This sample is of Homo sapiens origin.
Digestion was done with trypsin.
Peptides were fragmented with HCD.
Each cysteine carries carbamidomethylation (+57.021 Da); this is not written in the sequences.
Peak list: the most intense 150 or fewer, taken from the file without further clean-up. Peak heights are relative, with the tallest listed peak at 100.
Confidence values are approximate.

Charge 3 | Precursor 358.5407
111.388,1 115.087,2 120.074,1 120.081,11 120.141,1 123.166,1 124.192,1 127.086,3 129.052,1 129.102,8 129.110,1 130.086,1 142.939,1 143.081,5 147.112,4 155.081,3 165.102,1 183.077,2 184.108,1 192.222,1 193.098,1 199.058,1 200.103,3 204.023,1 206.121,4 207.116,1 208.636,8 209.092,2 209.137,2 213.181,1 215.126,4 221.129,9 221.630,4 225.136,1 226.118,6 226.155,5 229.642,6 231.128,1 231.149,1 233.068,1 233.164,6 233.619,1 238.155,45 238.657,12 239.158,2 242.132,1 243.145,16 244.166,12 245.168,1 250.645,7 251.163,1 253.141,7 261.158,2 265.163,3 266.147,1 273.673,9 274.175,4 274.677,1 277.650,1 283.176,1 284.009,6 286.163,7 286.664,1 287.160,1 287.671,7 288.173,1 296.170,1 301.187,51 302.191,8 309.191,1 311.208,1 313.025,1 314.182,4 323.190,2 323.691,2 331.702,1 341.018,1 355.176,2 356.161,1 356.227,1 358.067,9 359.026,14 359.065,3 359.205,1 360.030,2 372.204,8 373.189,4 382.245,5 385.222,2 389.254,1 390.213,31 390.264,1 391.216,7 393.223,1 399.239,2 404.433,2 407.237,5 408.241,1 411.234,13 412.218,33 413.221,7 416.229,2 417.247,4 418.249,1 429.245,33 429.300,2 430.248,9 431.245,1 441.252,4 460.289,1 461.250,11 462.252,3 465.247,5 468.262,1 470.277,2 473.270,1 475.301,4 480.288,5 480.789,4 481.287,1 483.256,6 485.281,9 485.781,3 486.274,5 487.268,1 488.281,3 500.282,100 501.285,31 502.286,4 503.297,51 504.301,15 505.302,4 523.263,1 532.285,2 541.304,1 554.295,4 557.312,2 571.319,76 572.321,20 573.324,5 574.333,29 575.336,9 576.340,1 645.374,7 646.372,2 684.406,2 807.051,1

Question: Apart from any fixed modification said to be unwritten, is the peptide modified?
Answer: Nope.

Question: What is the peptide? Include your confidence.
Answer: {"NKFIAAQGPK": "confident, 99%"}

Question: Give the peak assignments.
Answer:
500.282 y5
571.319 y6
503.297 b4
301.187 y3
429.245 y4
412.218 y4-NH3
390.213 b3
501.285 y5 13C
574.333 b5
572.321 y6 13C
243.145 b2
504.301 b4 13C
411.234 y4-H2O
244.166 y2
120.081 imm(F)
575.336 b5 13C
430.248 y4 13C
485.281 b4-H2O
129.102 y1-H2O
302.191 y3 13C
372.204 b3-H2O
286.163 y6 2+
391.216 b3 13C
645.374 b6
287.671 b5 2+
413.221 y4-NH3 13C
250.645 y5 2+
226.118 b2-NH3
483.256 y5-NH3
233.164 int FI-CO
143.081 int AA
486.274 b4-NH3
573.324 y6 13C2
226.155 y2-H2O
480.288 y9 2+
147.112 y1
480.789 y9 2+ 13C
502.286 y5 13C2
554.295 y6-NH3
373.189 b3-NH3
475.301 a4
314.182 b6-H2O 2+
215.126 y4 2+
505.302 b4 13C2
127.086 int GP-CO
155.081 int GP
200.103 int AQ
557.312 b5-NH3
323.190 b6 2+
261.158 int FI
684.406 y7
115.087 int AA-CO
646.372 b6 13C
242.132 y5-NH3 2+
576.340 b5 13C2
225.136 b2-H2O
460.289 int KFIA
130.086 y1-NH3
389.254 int KFI
286.664 y6 2+ 13C
481.287 y9 2+ 13C2
245.168 y2 13C
277.650 y6-NH3 2+
288.173 b5 2+ 13C
283.176 y3-H2O

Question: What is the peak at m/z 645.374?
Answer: At m/z 645.374 the ion is b6, which denotes the first 6 residues (NKFIAA), charge 1+.

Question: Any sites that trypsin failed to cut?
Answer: Yes; the enzyme missed 1, after K2.

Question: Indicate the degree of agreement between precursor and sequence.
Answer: Using the theoretical m/z of 358.5416, one obtains an error of -2.5 ppm.